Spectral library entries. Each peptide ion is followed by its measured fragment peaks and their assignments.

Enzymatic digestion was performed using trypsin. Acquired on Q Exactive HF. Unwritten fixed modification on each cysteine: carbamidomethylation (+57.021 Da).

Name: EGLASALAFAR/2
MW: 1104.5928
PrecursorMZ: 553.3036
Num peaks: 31
143.117 260 int. GL-CO
147.112 230
157.133 168 int. LA-CO
171.112 61 int. GL
173.128 161
175.118 878 y1
185.128 216 int. LA
185.164 507
187.070 245 b2
199.143 145
199.179 132
201.122 569
213.159 234
215.138 336
221.127 692
229.117 131
243.133 145
254.149 62
282.144 164 b3-H2O
300.154 71 b3
345.223 211
393.224 63 y3
464.259 325 y4
482.307 133
577.344 294 y5
648.381 392 y6
735.412 999 y7
806.447 611 y8
857.412 509
892.486 136
908.552 154
Confidence in the match: very high, 99%